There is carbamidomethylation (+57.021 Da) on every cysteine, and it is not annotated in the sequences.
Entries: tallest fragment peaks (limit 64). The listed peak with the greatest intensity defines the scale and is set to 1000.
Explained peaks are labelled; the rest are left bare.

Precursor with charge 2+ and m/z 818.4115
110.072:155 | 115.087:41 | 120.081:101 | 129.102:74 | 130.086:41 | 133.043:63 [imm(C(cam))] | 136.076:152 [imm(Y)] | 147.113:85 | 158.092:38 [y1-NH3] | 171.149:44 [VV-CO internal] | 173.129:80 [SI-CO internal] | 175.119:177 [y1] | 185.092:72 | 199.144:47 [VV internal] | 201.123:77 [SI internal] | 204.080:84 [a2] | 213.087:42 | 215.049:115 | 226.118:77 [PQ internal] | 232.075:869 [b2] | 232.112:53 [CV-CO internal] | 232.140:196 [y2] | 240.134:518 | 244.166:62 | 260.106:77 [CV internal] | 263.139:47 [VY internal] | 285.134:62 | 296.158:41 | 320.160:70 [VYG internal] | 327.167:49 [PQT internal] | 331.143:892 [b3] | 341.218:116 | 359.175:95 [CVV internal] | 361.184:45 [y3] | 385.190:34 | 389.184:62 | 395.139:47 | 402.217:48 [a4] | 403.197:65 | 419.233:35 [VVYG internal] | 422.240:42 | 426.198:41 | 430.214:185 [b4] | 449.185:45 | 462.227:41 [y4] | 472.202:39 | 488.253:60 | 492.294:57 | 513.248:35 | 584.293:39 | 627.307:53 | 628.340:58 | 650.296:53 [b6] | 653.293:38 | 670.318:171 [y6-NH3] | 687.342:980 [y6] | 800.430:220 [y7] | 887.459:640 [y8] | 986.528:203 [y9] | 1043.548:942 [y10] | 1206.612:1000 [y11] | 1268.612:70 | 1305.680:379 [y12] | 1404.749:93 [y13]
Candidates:
- ACVVYGVSIPQTEGR, probability 99%
Modifications: only the fixed ones; Formula: C70H114N20O23S; Calculated monoisotopic mass: 1634.8086 Da; Precursor mass error: -0.1 ppm; Precursor neutral mass: 1634.808 Da

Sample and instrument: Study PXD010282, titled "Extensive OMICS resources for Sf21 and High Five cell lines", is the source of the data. Species listed for the study: Spodoptera frugiperda and Trichoplusia ni. The sample: strain: Sf21; material: cells; extract: tryptic peptides, high pH reversed-phase prefractionated; method: MaxQuant Andromeda peak list, HCD FTMS. The proteins had been digested by trypsin. Where isotope peaks gave a fragment's charge, it was converted to its singly charged m/z.